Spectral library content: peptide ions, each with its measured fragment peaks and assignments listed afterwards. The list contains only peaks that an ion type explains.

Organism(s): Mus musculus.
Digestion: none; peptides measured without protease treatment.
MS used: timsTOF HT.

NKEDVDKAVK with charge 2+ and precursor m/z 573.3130
317.215 13.9% y3
344.195 13.7% a3
354.172 8.5% b3-H2O
372.190 18.9% b3
445.311 34.3% y4
487.210 14.0% b4
507.778 12.8% y9-NH3++
516.289 32.9% y9++
564.309 34.1% precursor-H2O++
564.797 91.4% precursor-NH3++
569.261 14.1% b5-NH3
701.318 22.5% b6
774.439 53.8% y7
883.415 10.4% b8-NH3
885.467 22.0% y8-H2O
903.479 100.0% y8
999.509 23.7% b9
Posterior probability: 99%

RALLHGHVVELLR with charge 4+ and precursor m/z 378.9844
243.136 4.3% int. EL
262.487 7.8% b7+++
296.196 5.2% b5++
313.234 44.1% a3
324.205 4.4% b3-NH3
324.705 5.9% b6++
341.228 18.9% b3
384.260 6.1% y3-NH3
393.235 32.3% b7++
401.289 46.1% y3
437.288 6.8% b4-NH3
454.314 29.0% b4
512.322 13.9% y4-H2O
530.332 94.5% y4
563.379 7.3% a5
591.373 44.6% b5
611.388 4.6% y5-H2O
613.359 6.5% b11++
620.398 17.3% a6
629.396 38.3% y5
648.395 100.0% b6
728.459 5.4% y6
785.447 8.5% b7
922.544 6.0% y8
Posterior probability: 99%